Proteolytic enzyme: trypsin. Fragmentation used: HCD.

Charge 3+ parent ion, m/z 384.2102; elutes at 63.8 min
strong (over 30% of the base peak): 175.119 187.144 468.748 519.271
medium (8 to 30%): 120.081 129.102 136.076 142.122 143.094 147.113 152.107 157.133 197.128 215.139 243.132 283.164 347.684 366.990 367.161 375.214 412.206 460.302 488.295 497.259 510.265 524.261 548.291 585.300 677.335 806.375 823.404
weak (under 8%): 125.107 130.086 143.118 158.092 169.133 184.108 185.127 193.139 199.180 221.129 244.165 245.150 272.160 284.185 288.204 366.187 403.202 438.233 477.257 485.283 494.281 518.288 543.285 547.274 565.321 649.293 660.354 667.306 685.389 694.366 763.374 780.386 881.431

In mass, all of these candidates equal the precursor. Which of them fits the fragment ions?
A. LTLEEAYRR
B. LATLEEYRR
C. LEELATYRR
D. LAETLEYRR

A fits best.

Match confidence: firm, 99%
Assignments:
imm. Y: 136.076
y(1)-NH3+: 158.092
y(1)+: 175.119
a(2)+: 187.144
b(2)-H2O+: 197.128
b(2)+: 215.139
int LE: 243.132
y(4)++: 283.164
y(5)++: 347.684
y(6)-H2O++: 403.202
y(6)++: 412.206
y(7)++: 468.748
y(3)-NH3+: 477.257
y(3)+: 494.281
y(8)-H2O++: 510.265
y(8)++: 519.271
y(4)-NH3+: 548.291
y(4)+: 565.321
y(5)-NH3+: 677.335
y(5)+: 694.366
y(6)-NH3+: 806.375
y(6)+: 823.404